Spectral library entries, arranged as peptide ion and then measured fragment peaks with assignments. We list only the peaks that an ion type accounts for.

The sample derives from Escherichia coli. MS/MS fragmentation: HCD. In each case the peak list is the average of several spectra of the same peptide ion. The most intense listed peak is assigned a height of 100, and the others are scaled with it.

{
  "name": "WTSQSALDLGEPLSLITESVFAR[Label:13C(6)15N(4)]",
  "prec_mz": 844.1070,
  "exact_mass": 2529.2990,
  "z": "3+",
  "mz": [819.421, 932.505, 280.165, 183.149, 185.127, 589.332, 1132.621, 120.081, 718.374, 298.175, 211.143, 159.091, 1045.589, 102.055, 403.232, 1342.757, 187.071, 502.300, 215.138, 256.164, 889.402, 101.071, 288.133, 197.128, 300.118, 199.180, 231.097, 411.259, 171.112, 387.185, 159.076, 1245.705, 213.086, 284.123, 143.117, 318.129, 187.143, 227.102, 286.138, 219.112, 1188.549, 801.408, 661.292, 272.160, 187.107, 227.175, 700.362, 254.149, 169.097, 260.138, 914.494, 191.117],
  "intensity": [100, 64, 58, 58, 48, 47, 42, 35, 33, 31, 31, 28, 22, 19, 18, 18, 15, 12, 12, 12, 11, 11, 10, 10, 10, 10, 9, 9, 8, 8, 8, 8, 7, 7, 7, 7, 7, 6, 6, 6, 6, 6, 5, 5, 5, 5, 5, 5, 5, 4, 4, 4],
  "assignment": ["y_7", "y_8", "internal PLS-H2O", "internal PL-CO", "y_1", "y_5", "y_10", "Imm-F", "y_6", "internal PLS", "internal PL", "Imm-W", "y_9", "Imm-E", "y_3", "y_12", "internal GE", "y_4", "internal IT", "y_2", "b_8", "Imm-Q", "b_2", "internal IT-H2O", "internal TES-H2O", "internal LI-CO", "internal TE", "internal PLSL", "internal LG", "internal SALD", "internal SA", "y_11", "internal TE-H2O", "internal GEP", "internal LG-CO", "internal TES", "internal IT-CO", "internal EP", "internal DLG", "internal FA", "b_11", "y_7-H2O", "b_6", "internal SAL", "internal SV", "internal LI", "y_6-H2O", "internal SAL-H2O", "internal SV-H2O", "a_2", "y_8-H2O", "internal FA-CO"]
}
Estimated probability: 0.99

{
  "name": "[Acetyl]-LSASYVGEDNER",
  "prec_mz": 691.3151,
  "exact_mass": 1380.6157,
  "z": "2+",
  "mz": [719.295, 818.363, 225.124, 1068.462, 383.192, 128.107, 1139.497, 981.427, 296.161, 243.134, 215.139, 136.076, 401.205, 175.120, 418.204, 546.256, 314.172, 1226.525, 533.232, 662.272, 102.055, 159.077, 223.108, 251.103],
  "intensity": [100, 68, 49, 48, 45, 44, 40, 34, 25, 24, 22, 20, 18, 17, 16, 16, 15, 12, 10, 9, 7, 5, 5, 5],
  "assignment": ["y_6", "y_7", "b_2-H2O", "y_9", "b_4-H2O", "a_1", "y_10", "y_8", "b_3-H2O", "b_2", "a_2", "Imm-Y", "b_4", "y_1", "y_3", "b_5-H2O", "b_3", "y_11", "y_4", "y_5", "Imm-E", "internal SA", "internal SY-CO", "internal SY"]
}
Estimated probability: 0.99

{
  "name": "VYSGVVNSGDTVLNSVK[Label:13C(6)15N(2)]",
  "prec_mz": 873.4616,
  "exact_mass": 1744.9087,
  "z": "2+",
  "mz": [136.075, 235.143, 244.128, 137.116, 155.127, 568.353, 455.269, 263.138, 379.196, 407.191, 290.113, 343.197, 1141.592, 315.165, 389.181, 768.470, 341.227, 1027.548, 308.123, 940.517, 226.118, 297.155, 1240.659, 478.265, 667.420, 438.242, 1124.568, 506.259, 254.195, 374.129, 488.249, 361.134],
  "intensity": [100, 50, 39, 28, 27, 25, 21, 19, 19, 17, 16, 15, 12, 12, 12, 11, 11, 10, 10, 9, 9, 9, 8, 8, 7, 6, 6, 6, 6, 5, 4, 4],
  "assignment": ["Imm-Y", "a_2", "internal SGV", "y_1-H2O", "y_1", "y_5", "y_4", "b_2", "a_4", "b_4", "internal YSG-H2O", "internal SGVV", "y_11", "internal LNS", "b_4-H2O", "y_7", "y_3", "y_10", "internal YSG", "y_9", "internal SGV-H2O", "internal LNS-H2O", "y_12", "a_5", "y_6", "y_4-NH3", "y_11-NH3", "b_5", "y_2", "internal NSGD", "b_5-H2O", "internal SGDT"]
}
Estimated probability: 0.99

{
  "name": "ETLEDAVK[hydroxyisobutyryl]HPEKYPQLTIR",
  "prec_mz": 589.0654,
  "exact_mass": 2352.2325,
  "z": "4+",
  "mz": [727.443, 110.071, 1244.694, 175.118, 102.055, 136.075, 502.337, 630.391, 213.086, 101.071, 364.225, 389.249, 890.505, 203.102, 613.365, 1018.601, 286.139, 316.112, 355.711, 339.202, 158.091, 231.097, 326.169, 710.417, 288.202, 355.196],
  "intensity": [100, 63, 59, 47, 46, 46, 36, 30, 26, 25, 22, 21, 19, 17, 16, 13, 13, 12, 11, 10, 9, 9, 9, 8, 8, 8],
  "assignment": ["y_6", "Imm-H", "y_10", "y_1", "a_1", "Imm-Y", "y_4", "y_5", "b_2-H2O", "Imm-Q", "y_6 2+", "y_3", "y_7", "a_2", "y_5-NH3", "y_8", "internal DAV", "internal EDA", "y_6-NH3 2+", "internal PQL", "y_1-NH3", "b_2", "b_3-H2O", "y_6-NH3", "y_2", "internal PEK"]
}
Estimated probability: 0.85
Competing matches: ETLEDAVKHPEK[hydroxyisobutyryl]YPQLTIR 0.10

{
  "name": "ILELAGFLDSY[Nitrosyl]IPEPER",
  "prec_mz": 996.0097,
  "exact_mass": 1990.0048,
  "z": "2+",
  "mz": [627.310, 356.218, 227.175, 199.180, 401.215, 427.256, 175.119, 120.081, 136.076, 384.186, 740.397, 314.171, 1394.656, 610.283, 328.223, 276.135, 242.150, 744.427, 469.302, 296.161, 318.182],
  "intensity": [100, 62, 60, 53, 49, 25, 24, 23, 21, 16, 13, 12, 10, 10, 9, 9, 6, 6, 5, 5, 4],
  "assignment": ["y_5", "b_3", "b_2", "a_2", "y_3", "internal LELA", "y_1", "Imm-F", "Imm-Y", "y_3-NH3", "y_6", "internal ELA", "y_11", "y_5-NH3", "a_3", "internal AGF", "internal LAG", "b_7", "b_4", "internal ELA-H2O", "internal GFL"]
}
Estimated probability: 0.99